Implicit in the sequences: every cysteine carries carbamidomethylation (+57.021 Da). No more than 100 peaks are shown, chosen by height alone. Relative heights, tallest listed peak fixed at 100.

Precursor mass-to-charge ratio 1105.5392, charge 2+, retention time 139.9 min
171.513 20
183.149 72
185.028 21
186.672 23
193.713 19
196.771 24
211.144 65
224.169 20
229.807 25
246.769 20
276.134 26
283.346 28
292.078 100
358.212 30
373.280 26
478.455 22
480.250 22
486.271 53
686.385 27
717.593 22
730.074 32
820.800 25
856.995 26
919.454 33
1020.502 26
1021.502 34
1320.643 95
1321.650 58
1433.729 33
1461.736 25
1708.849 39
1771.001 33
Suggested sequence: MCPIFQISNVTGENMDLLK
Est. probability: 90%
Modifications: only the fixed ones | Molecular formula: C95H156N24O30S3 | Calculated monoisotopic mass: 2209.0581 Da | Mass error: +2.6 ppm | Matched intensity: 46% | Backbone bonds with an ion: 7 of 18 | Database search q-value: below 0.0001 | Neutral mass: 2209.064 Da
Labelled peaks:
292.078	b2
358.212	int. PIF
373.280	y3
486.271	int. PIFQ
686.385	int. PIFQIS
919.454	y8
1020.502	y9
1320.643	y12
1321.650	y12+i
1433.729	y13
1708.849	y15

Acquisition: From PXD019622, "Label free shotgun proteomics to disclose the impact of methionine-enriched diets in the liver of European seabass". The sample under study is from Dicentrarchus labrax. Sample details: material: liver; time: 85 days of feeding. Cleaved with trypsin. Acquisition was done on Q Exactive.